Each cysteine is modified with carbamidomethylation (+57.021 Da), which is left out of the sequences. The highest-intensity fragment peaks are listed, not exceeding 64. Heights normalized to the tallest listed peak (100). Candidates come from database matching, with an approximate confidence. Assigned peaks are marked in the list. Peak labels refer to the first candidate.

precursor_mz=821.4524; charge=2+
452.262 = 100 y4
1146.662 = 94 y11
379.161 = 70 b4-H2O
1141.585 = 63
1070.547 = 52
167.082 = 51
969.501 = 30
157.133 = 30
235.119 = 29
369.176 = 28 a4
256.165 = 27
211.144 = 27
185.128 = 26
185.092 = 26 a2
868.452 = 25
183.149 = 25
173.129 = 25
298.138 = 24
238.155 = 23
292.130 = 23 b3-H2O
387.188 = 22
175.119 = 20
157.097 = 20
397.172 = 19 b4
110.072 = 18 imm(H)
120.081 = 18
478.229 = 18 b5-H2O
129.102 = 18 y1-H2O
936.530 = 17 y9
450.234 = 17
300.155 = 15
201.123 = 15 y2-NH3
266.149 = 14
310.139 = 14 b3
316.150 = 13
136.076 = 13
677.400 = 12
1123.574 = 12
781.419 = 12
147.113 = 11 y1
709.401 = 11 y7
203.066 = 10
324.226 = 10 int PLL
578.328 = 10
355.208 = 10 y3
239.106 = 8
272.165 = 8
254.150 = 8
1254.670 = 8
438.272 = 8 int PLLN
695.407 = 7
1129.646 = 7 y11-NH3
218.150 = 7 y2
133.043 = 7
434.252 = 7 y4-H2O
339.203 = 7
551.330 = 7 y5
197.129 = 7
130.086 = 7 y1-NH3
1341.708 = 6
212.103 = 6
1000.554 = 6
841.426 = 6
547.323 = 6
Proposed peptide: (-17.03)-QTPSVPLLNGTVPHAK (99%)
Mods: cyclisation to pyroglutamate on the N-terminus
Chemical formula: C74H120N20O22
Bonds covered: 10 of 15
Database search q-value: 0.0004
Order not shown by the fragments: Q1-P3, P6-L7, L8-N9, G10-T11

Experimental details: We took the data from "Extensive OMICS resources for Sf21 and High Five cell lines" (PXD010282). The study's record names Spodoptera frugiperda and Trichoplusia ni. Conditions of this sample: strain: Sf21; material: cells; extract: tryptic peptides, high pH reversed-phase prefractionated; method: MaxQuant Andromeda peak list, HCD FTMS. Protein digestion was performed with trypsin. Charge deconvolution was applied to those fragments whose charge was readable.